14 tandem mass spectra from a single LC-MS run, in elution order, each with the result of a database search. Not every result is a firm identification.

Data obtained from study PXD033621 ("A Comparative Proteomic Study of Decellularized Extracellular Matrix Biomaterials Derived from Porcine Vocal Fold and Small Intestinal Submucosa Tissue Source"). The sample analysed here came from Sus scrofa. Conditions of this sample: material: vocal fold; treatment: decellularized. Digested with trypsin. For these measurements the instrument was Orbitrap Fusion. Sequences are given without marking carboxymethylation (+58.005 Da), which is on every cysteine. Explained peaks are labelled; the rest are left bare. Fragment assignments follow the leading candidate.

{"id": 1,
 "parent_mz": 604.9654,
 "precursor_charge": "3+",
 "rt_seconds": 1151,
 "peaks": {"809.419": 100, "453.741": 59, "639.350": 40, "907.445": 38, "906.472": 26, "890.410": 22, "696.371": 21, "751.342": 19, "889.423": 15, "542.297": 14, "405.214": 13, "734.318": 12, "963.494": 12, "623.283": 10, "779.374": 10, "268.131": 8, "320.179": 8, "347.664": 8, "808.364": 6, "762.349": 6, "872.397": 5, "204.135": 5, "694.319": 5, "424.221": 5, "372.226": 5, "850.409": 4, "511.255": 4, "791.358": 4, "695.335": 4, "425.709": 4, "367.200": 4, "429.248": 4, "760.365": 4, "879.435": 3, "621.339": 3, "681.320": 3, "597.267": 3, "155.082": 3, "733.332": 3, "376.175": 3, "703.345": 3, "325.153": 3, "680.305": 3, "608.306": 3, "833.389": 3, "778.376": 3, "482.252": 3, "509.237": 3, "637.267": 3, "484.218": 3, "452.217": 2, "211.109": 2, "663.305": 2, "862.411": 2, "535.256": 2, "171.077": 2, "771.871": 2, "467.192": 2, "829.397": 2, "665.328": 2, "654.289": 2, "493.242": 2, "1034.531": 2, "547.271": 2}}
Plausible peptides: no peptide assigned

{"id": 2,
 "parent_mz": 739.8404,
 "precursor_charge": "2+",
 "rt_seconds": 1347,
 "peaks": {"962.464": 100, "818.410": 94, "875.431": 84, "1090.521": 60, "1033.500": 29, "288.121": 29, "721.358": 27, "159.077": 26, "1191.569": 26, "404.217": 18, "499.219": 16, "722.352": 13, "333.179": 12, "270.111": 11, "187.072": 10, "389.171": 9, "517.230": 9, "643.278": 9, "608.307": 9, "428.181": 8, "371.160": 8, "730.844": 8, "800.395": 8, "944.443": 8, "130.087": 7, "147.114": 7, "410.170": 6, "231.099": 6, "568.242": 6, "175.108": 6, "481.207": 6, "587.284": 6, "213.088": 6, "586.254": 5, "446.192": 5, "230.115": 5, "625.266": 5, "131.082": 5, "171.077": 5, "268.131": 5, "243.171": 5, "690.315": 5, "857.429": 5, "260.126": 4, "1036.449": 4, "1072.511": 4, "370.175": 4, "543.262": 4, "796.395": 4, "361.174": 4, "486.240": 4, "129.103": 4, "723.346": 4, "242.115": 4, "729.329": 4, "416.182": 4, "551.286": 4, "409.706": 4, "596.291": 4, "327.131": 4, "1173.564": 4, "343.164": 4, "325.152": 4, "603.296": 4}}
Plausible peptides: no peptide assigned

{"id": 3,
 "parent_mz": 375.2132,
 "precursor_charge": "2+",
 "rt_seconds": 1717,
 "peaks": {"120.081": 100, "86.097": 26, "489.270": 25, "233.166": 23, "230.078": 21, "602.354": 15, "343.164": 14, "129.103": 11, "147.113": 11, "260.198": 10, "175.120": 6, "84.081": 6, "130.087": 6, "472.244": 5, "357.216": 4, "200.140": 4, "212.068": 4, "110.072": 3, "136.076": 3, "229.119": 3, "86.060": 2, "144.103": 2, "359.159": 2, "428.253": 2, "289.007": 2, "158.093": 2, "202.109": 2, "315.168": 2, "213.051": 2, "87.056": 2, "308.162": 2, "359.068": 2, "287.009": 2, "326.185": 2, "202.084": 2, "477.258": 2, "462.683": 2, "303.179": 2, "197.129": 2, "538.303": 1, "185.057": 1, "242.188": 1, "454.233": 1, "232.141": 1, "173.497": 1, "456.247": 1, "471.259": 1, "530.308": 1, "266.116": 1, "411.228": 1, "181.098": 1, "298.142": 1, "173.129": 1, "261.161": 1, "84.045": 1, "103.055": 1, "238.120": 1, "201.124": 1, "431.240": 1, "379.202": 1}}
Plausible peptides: unidentified

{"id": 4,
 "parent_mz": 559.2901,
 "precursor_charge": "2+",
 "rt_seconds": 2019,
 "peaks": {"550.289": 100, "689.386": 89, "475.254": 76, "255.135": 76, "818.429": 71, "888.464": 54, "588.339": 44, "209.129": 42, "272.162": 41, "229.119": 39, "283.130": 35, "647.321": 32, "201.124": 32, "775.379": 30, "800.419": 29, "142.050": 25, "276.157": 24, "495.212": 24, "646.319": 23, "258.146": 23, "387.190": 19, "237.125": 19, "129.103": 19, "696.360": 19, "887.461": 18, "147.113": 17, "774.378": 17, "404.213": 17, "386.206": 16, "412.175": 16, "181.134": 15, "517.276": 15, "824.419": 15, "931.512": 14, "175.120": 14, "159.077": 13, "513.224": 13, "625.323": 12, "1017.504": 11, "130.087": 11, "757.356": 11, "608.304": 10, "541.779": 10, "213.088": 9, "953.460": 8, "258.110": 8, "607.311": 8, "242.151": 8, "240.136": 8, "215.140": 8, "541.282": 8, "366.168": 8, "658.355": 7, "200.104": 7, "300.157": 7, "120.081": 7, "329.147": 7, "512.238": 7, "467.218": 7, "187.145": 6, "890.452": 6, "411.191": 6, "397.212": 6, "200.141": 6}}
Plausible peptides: unassigned

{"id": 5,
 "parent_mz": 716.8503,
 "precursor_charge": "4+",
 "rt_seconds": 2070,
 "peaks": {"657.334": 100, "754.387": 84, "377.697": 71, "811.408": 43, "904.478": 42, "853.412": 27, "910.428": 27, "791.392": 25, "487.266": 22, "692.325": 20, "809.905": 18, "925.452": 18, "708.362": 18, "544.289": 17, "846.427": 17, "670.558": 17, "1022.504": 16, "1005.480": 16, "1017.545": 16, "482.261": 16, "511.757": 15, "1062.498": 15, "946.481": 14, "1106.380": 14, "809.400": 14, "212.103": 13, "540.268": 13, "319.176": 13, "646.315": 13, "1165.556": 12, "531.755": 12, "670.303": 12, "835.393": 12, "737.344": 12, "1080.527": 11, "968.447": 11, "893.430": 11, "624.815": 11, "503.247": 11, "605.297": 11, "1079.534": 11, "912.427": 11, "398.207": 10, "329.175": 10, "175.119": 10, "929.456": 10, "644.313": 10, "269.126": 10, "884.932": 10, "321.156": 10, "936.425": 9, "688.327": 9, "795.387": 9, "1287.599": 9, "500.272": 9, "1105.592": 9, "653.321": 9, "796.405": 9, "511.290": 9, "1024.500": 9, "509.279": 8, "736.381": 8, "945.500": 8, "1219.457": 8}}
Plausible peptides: unknown

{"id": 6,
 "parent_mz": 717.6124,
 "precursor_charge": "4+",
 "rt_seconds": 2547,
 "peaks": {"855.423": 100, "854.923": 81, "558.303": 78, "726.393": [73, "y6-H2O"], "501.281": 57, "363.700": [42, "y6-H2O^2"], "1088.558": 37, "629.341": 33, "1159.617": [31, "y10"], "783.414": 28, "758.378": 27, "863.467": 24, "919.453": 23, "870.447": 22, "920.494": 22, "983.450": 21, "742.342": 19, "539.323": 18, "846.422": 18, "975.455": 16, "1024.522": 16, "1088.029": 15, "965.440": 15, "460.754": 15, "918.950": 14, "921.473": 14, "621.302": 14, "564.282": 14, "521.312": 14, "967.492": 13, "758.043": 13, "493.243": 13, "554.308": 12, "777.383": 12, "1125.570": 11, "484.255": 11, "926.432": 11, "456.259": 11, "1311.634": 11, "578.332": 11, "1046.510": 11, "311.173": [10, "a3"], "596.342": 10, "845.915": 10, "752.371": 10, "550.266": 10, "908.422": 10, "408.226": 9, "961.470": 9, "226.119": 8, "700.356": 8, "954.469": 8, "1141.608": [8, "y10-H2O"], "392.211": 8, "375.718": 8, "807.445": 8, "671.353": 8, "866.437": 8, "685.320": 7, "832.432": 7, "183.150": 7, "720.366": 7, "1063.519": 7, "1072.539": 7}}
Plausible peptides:
* [Gln->pyro-Glu]-QVQQELQELEMQIQQLSSELQAQR (prob. 35%)

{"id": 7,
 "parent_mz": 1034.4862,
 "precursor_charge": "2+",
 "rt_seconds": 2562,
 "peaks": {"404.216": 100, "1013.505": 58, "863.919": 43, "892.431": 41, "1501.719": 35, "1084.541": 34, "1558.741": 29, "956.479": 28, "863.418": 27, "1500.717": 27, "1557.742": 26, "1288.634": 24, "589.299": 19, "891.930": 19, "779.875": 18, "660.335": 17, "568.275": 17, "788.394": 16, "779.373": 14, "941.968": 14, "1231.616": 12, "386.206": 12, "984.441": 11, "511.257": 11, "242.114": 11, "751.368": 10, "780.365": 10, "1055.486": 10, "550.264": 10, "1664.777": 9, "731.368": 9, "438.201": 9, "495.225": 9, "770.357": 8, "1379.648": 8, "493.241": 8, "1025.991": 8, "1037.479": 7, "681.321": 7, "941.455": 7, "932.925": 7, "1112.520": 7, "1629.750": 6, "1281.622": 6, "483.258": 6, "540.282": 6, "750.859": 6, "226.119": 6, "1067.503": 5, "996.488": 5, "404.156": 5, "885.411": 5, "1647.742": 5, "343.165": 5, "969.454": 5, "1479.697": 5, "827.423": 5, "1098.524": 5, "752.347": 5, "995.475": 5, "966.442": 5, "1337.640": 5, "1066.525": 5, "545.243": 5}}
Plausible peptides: no reliable match

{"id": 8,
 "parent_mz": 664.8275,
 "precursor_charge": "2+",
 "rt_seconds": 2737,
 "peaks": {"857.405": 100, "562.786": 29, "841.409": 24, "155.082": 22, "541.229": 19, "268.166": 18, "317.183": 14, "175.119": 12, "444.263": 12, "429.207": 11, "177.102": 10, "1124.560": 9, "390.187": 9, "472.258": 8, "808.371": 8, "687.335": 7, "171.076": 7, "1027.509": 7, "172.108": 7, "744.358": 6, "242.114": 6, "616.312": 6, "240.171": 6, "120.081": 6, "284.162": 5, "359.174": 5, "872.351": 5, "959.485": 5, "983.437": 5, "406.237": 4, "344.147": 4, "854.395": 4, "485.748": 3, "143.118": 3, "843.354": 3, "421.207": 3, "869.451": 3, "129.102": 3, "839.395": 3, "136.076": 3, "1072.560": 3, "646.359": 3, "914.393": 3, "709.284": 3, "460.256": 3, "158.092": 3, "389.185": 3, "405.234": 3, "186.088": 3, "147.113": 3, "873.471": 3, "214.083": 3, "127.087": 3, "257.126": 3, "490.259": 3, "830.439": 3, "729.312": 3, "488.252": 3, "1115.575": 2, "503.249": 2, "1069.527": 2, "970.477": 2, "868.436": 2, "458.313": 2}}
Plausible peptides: not identified

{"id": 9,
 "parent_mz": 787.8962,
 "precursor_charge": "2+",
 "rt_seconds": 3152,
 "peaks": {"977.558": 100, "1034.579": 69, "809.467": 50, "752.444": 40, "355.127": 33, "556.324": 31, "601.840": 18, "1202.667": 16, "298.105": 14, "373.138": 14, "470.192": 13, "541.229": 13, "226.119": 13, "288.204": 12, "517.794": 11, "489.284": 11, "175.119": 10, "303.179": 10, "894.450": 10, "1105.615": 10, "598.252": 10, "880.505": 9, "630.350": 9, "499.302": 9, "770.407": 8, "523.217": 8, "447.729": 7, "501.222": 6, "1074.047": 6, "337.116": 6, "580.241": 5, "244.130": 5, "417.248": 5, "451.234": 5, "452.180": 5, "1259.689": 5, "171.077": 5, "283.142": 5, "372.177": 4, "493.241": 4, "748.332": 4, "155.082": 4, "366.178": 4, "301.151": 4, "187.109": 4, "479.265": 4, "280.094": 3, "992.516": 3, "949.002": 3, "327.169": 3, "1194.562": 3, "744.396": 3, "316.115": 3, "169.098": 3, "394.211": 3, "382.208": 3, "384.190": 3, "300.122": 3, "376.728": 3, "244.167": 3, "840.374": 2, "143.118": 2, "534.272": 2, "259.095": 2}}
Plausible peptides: none found

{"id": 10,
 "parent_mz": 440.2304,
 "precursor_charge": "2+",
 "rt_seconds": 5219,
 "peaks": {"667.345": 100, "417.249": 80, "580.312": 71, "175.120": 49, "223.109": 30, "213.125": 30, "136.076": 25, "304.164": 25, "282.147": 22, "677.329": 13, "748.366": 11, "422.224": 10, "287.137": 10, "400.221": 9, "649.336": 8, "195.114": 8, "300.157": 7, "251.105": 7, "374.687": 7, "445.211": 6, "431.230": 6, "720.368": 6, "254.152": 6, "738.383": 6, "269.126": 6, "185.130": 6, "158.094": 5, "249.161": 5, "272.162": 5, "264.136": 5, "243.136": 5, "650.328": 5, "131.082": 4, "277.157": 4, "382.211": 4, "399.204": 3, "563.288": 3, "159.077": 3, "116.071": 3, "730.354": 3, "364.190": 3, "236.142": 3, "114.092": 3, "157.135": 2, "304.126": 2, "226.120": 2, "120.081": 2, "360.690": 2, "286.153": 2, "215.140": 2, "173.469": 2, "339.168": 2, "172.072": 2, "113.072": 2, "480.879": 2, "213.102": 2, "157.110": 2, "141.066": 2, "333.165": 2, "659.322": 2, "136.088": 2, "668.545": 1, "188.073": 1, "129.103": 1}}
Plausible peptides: no reliable match

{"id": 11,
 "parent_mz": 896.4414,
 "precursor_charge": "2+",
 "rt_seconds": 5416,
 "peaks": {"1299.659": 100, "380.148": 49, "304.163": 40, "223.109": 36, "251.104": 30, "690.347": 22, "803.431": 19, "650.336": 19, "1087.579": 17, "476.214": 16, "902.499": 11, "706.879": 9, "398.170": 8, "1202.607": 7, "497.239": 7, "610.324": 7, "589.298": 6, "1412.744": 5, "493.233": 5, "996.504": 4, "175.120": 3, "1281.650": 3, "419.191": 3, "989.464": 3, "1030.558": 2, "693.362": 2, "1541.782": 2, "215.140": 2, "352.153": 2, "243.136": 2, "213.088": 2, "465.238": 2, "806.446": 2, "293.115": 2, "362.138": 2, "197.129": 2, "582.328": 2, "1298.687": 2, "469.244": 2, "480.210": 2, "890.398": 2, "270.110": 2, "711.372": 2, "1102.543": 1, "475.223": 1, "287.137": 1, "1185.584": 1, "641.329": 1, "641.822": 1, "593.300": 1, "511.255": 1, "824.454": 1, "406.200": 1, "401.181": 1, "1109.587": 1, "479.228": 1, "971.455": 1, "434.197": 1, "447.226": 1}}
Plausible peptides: unidentified

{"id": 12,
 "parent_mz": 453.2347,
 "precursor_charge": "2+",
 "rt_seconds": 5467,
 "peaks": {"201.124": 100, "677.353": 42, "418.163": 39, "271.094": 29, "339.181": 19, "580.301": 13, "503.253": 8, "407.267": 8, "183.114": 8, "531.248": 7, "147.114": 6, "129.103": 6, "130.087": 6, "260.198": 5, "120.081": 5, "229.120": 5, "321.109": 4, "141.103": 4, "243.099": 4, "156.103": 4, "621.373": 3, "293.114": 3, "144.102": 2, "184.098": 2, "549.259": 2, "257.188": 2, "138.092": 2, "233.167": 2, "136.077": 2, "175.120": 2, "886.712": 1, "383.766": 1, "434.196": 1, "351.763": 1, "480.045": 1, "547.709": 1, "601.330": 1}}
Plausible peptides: no peptide assigned

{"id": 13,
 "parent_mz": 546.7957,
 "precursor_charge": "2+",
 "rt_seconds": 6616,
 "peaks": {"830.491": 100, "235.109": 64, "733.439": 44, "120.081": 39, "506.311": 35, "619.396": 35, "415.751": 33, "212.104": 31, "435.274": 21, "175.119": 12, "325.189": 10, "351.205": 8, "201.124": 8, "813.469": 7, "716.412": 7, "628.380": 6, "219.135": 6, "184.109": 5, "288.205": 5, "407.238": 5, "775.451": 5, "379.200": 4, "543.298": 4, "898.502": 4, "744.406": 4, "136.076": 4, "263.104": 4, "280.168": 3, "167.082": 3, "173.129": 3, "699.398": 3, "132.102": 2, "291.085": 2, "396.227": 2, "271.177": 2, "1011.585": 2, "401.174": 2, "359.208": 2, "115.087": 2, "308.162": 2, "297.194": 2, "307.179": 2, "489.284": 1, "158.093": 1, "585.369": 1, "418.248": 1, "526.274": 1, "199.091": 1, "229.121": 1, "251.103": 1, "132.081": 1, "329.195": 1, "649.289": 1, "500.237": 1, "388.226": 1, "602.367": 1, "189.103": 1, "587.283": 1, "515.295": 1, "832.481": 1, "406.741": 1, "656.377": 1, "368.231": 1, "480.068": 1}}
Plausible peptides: unidentified

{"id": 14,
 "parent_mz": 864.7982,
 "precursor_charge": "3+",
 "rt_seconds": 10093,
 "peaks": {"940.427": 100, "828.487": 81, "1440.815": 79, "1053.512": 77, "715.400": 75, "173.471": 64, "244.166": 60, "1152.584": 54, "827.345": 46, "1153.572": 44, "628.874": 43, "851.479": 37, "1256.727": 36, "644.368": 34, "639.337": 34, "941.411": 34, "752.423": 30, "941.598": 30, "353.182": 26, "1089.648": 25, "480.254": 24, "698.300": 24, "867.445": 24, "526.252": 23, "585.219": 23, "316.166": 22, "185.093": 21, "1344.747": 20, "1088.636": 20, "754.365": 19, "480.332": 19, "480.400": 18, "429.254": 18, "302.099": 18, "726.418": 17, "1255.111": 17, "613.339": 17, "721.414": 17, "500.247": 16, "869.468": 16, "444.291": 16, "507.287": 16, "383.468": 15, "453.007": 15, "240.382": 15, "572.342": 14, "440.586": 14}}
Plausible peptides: not identified